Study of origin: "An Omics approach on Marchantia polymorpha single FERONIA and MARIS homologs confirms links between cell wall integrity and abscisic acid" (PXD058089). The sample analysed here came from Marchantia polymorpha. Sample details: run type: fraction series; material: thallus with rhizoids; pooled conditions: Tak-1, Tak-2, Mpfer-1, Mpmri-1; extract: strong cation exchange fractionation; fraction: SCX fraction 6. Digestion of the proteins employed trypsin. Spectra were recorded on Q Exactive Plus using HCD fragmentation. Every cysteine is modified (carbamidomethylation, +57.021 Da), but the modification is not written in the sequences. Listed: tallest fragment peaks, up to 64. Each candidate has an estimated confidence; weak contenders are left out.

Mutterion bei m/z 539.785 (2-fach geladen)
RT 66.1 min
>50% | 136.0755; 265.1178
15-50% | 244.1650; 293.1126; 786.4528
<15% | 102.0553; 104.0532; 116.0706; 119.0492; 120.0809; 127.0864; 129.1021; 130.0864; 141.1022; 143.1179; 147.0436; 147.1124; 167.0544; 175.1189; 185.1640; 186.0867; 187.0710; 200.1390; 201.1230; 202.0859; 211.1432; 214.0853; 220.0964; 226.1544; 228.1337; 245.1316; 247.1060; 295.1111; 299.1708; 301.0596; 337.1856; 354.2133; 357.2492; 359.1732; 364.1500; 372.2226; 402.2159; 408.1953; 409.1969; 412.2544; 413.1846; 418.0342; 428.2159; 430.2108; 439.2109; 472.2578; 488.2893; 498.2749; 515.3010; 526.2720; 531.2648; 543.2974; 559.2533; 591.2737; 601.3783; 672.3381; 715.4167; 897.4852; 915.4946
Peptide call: YEANLMLPK (confidence 99%)
Theoretical neutral mass: 1077.5529 Da
Source protein: Dirigent protein (Mp_6g11940, A0AAF6BR28)
Residues the ladder does not order: none
Explained peaks: imm E at 102.0553; imm M at 104.0532; y1-H2O at 129.1021; y1-NH3 at 130.0864; imm Y at 136.0755; y1 at 147.1124; int(AN) at 186.0867; int(NL-CO) at 200.1390; int(LP) at 211.1432; y2-H2O at 226.1544; int(NL) at 228.1337; y2 at 244.1650; int(LM) at 245.1316; a2 at 265.1178; b2 at 293.1126; int(ANL) at 299.1708; y3 at 357.2492; int(NLM) at 359.1732; b3 at 364.1500; int(EANL) at 428.2159; int(ANLM) at 430.2108; int(NLML) at 472.2578; y4 at 488.2893; p-NH3 2+ at 531.2648; b5 at 591.2737; y5 at 601.3783; y6 at 715.4167; y7 at 786.4528; y8-H2O at 897.4852; y8 at 915.4946